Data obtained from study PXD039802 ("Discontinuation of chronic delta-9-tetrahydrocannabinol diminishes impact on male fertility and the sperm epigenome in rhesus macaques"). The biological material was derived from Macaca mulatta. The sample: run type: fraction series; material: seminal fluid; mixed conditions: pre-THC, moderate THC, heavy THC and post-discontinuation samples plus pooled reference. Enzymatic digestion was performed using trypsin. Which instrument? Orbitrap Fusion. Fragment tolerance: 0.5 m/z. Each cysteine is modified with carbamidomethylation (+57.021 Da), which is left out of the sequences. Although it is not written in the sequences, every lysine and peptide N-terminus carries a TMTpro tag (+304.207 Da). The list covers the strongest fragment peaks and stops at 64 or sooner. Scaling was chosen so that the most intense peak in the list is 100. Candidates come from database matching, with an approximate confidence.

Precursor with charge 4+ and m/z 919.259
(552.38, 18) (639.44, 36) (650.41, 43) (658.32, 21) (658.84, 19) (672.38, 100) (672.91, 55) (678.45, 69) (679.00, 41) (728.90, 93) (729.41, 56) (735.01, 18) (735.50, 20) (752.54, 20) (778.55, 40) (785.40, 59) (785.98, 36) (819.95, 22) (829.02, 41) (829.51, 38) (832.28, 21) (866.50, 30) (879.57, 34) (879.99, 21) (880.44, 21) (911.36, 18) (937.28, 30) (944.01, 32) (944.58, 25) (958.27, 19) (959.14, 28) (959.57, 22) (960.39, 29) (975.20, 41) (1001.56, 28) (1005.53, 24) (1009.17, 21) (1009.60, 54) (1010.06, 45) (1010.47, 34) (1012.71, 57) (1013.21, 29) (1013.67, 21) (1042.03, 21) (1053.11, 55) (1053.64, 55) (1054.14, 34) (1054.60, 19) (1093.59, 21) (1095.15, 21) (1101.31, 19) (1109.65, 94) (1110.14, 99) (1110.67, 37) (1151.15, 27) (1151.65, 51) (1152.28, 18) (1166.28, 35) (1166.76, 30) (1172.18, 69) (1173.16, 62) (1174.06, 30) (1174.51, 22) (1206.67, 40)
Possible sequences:
- MVN(deam)GQEELHIISMETTSIGKNISTK | 90%
Mods: deamidation on N3 | Calculated mass: 3672.9888 Da | Share of listed intensity explained: 35% | Backbone bonds with an ion: 13 of 24 | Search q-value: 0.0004 | Neutral mass: 3673.007 Da
Identified fragments: y2 at 552.38 | y3 at 639.44 | b3 at 650.41 | b9^2 at 672.38 | b10^2 at 728.90 | y8^2 at 735.01 | y4 at 752.54 | b11^2 at 785.40 | b12^2 or y10^2 at 829.02 | y5 at 866.50 | y12^2 at 944.01 | b14^2 at 959.14 | y13^2 or b15^2 at 1009.60 | y14^2 at 1053.11 | b7 at 1093.59 | y15^2 at 1109.65 | b18-H2O^2 at 1151.15 | y16^2 at 1166.28 | b8 at 1206.67